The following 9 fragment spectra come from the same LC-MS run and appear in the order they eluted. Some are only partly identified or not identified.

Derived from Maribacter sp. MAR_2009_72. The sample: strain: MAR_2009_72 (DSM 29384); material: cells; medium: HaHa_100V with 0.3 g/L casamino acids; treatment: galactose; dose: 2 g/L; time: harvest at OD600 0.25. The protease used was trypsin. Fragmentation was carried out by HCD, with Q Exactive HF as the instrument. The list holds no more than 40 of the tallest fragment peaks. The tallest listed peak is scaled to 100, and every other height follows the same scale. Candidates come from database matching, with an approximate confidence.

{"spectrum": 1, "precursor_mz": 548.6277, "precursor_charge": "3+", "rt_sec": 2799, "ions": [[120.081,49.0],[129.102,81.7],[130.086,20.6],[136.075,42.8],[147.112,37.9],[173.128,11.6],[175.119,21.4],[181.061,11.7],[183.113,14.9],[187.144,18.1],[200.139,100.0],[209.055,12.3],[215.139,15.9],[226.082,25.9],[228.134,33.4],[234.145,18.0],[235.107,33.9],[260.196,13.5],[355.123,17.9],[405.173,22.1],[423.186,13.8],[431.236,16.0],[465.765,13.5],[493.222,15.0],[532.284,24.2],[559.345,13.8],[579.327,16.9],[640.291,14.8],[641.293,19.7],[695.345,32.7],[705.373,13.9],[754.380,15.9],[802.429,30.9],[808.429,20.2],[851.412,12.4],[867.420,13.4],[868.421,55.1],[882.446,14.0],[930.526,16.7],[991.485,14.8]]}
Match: ENELNIKNEADLIK with an M+1 precursor, probability 99%
Molecular formula: C70H119N19O26
Peak assignments: 129.102 (y1-H2O) | 130.086 (y1-NH3) | 147.112 (y1) | 187.144 (y3^2) | 226.082 (b2-H2O) | 260.196 (y2) | 355.123 (b3-H2O) | 465.765 (y8^2) | 559.345 (y5) | 579.327 (y10^2) | 802.429 (y7) | 930.526 (y8)

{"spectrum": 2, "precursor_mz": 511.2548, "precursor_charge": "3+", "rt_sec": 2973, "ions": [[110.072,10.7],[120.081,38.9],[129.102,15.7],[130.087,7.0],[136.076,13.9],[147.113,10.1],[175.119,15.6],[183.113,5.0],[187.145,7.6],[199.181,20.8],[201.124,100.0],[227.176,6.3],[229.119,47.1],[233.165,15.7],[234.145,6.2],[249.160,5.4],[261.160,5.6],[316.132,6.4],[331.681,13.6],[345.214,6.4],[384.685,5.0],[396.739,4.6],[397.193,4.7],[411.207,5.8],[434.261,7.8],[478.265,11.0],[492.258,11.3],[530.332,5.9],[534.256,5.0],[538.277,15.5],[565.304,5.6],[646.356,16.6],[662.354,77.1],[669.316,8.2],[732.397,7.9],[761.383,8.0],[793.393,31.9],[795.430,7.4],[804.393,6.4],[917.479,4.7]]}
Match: RAYFMESDEILR with an M+2 precursor, probability 85%
Molecular formula: C67H104N18O21S
Peak assignments: 120.081 (immonium F) | 136.076 (immonium Y) | 175.119 (y1) | 530.332 (y4) | 538.277 (b4) | 669.316 (b5) | 732.397 (y6)

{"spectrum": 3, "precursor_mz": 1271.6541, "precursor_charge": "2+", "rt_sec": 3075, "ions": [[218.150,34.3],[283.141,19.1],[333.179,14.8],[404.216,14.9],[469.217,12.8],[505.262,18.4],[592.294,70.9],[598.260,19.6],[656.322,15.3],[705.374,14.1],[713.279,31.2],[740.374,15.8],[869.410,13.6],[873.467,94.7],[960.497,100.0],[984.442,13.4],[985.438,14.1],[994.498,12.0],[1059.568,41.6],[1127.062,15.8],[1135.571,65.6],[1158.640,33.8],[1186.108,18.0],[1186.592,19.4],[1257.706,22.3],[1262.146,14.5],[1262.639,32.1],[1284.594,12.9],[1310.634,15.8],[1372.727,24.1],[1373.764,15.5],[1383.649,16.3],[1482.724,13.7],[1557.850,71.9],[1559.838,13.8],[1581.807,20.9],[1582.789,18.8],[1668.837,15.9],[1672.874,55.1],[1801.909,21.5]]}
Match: VATPANWEN[+0.9840]GKDVVVSPAISTADAK with an M+1 precursor, probability 90%
Molecular formula: C111H177N29O39
Peak assignments: 218.150 (y2) | 283.141 (internal PAN) | 333.179 (y3) | 404.216 (y4) | 469.217 (internal PANW) | 505.262 (y5) | 592.294 (y6) | 598.260 (internal PANWE) | 705.374 (y7) | 740.374 (b7) | 869.410 (b8) | 873.467 (y9) | 960.497 (y10) | 984.442 (b9) | 985.438 (b9 iso1) | 994.498 (y19^2) | 1059.568 (y11) | 1127.062 (y22-NH3^2) | 1135.571 (y22^2) | 1158.640 (y12) | 1186.108 (y23^2) | 1257.706 (y13) | 1262.146 (p-H2O^2) | 1262.639 (p-NH3^2) | 1284.594 (b12) | 1372.727 (y14) | 1383.649 (b13) | 1482.724 (b14) | 1557.850 (y16) | 1581.807 (b15) | 1668.837 (b16) | 1672.874 (y17) | 1801.909 (y18)

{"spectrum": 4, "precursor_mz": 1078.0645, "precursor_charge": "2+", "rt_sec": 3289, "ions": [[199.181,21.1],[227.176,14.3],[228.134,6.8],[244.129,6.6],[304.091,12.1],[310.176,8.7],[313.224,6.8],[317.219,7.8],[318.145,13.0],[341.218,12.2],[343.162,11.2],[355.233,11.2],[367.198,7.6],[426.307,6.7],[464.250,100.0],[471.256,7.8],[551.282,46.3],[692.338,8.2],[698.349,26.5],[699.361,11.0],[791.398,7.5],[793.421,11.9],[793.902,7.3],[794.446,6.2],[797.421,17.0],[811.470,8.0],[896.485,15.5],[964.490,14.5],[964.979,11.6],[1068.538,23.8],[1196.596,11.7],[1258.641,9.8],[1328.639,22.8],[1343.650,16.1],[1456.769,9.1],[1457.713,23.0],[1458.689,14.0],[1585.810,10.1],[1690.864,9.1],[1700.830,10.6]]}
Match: IIAGVDKNFQGDVVFSPGYK with an M+1 precursor, probability 99%
Molecular formula: C100H152N24O29
Peak assignments: 199.181 (a2) | 227.176 (b2) | 228.134 (internal AGV) | 244.129 (internal DK) | 310.176 (y2) | 318.145 (internal PGY) | 341.218 (internal IAGV) | 343.162 (internal AGVD) | 355.233 (b4) | 367.198 (y3) | 464.250 (y4) | 551.282 (y5) | 698.349 (y6) | 793.421 (b15-H2O^2) | 794.446 (b8-NH3) | 797.421 (y7) | 811.470 (b8) | 896.485 (y8) | 964.490 (y18^2) | 1068.538 (y10) | 1196.596 (y11) | 1258.641 (b12) | 1343.650 (y12) | 1456.769 (b14) | 1457.713 (y13) | 1585.810 (y14) | 1690.864 (b16) | 1700.830 (y15)

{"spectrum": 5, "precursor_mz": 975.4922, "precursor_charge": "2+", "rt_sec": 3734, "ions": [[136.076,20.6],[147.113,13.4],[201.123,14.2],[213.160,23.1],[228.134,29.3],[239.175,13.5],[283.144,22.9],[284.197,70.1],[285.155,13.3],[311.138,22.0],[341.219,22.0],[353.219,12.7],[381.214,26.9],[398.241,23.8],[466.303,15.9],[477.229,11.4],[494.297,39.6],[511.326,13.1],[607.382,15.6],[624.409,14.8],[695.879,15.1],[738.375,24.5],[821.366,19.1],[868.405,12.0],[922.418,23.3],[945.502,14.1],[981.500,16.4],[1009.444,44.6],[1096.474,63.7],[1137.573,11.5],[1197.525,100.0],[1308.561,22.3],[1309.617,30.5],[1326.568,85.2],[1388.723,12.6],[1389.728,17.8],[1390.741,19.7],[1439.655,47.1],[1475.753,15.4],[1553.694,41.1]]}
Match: VLINAEGDGVIEYVDSQK with an M+1 precursor, probability 85%; VLIN[+0.9840]AEGDGVIEYVDSQK, probability 5%
Molecular formula: C85H137N21O31
Peak assignments for the leading candidate: 136.076 (immonium Y) | 147.113 (y1) | 213.160 (b2) | 477.229 (y4) | 494.297 (b5-NH3) | 511.326 (b5) | 868.405 (y7) | 981.500 (y8) | 1137.573 (y10) | 1309.617 (y12)

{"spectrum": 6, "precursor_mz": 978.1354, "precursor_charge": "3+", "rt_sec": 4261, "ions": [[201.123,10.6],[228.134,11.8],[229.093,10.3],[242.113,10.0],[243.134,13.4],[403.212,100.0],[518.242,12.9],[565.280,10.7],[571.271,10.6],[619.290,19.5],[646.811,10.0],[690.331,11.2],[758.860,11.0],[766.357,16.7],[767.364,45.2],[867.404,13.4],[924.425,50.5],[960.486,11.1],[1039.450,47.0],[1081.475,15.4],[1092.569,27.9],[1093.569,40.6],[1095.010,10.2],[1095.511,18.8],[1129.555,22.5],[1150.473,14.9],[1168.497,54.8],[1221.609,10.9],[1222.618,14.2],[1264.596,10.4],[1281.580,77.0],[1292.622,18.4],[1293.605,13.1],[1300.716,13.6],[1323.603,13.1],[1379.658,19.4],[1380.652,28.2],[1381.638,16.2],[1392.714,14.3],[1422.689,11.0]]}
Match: IAYENIEQGVTYQVEIDEQTGFQEK with an M+1 precursor, probability 55%
Peak assignments: 767.364 (y13-NH3^2) | 1081.475 (y9) | 1292.622 (y22^2) | 1323.603 (y11) | 1381.638 (b12) | 1422.689 (y12)

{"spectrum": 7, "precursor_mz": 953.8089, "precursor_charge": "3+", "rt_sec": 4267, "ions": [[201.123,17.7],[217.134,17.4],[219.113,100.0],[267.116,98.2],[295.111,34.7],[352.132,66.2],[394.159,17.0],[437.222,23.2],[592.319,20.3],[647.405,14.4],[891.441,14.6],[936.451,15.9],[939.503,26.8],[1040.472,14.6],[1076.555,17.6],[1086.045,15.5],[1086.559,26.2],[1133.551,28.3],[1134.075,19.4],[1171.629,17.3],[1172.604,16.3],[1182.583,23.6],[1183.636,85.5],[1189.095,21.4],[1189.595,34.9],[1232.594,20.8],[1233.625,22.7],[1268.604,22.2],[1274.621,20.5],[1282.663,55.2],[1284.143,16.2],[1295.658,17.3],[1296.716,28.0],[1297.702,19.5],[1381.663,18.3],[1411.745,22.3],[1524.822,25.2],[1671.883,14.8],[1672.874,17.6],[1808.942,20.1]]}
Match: YMGLQDENVHFLDLPFYETGTIKK with an M+1 precursor, probability 90%
Molecular formula: C132H196N30O39S
Peak assignments: 267.116 (a2) | 295.111 (b2) | 352.132 (b3) | 394.159 (internal YET) | 592.319 (y10^2) | 647.405 (y6) | 939.503 (y8) | 1133.551 (y19^2) | 1183.636 (y10) | 1189.095 (y20-NH3^2) | 1189.595 (y20-NH3^2 iso1) | 1282.663 (y22^2) | 1296.716 (y11) | 1411.745 (y12) | 1524.822 (y13) | 1671.883 (y14) | 1672.874 (y14 iso1) | 1808.942 (y15)

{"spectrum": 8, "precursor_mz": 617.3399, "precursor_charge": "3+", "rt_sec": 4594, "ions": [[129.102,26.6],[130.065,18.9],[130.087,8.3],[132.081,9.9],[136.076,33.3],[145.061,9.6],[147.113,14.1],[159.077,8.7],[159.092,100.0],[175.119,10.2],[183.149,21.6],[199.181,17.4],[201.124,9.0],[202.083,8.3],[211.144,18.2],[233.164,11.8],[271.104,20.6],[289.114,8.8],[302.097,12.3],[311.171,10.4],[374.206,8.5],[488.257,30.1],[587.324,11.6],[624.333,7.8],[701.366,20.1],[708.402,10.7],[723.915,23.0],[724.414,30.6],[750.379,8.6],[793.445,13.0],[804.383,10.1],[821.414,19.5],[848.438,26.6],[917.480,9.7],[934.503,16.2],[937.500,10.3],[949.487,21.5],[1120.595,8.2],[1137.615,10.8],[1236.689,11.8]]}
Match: SGGSIPIVSLFEKELGSK with an M+2 precursor, probability 90%
Molecular formula: C83H138N20O27
Peak assignments: 129.102 (y1-H2O) | 130.087 (y1-NH3) | 145.061 (b2) | 147.113 (y1) | 202.083 (b3) | 271.104 (b4-H2O) | 289.114 (b4) | 723.915 (y13^2) | 724.414 (y13^2 iso1) | 937.500 (y8) | 1120.595 (y10-NH3) | 1137.615 (y10) | 1236.689 (y11)

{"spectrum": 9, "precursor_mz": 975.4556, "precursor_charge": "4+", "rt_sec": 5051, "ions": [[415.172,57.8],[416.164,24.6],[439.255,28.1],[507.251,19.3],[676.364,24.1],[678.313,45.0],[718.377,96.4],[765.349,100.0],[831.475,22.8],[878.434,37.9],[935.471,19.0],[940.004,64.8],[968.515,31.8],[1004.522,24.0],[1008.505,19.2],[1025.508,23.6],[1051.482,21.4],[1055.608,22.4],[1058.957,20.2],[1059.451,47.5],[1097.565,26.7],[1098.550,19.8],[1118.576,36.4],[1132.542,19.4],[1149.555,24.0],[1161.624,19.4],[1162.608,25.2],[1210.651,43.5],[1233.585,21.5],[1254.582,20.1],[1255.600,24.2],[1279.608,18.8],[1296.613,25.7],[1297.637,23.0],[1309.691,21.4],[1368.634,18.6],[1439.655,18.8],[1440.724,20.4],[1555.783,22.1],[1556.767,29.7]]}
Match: NNWMSEDWQNQTEN[+0.9840]IEPLLDMVIEHIPTFEPK, probability 65%; NNWMSEDWQNQTENIEPLLDMVIEHIPTFEPK with an M+1 precursor, probability 10%; NNWMSEDWQN[+0.9840]QTENIEPLLDMVIEHIPTFEPK, probability 10%
Peak assignments for the leading candidate: 415.172 (b3) | 439.255 (internal PLLD) | 718.377 (y6) | 831.475 (y7) | 940.004 (y16^2) | 968.515 (y8) | 1004.522 (y17^2) | 1097.565 (y9) | 1118.576 (y19^2) | 1210.651 (y10) | 1297.637 (y22^2) | 1309.691 (y11) | 1555.783 (y13)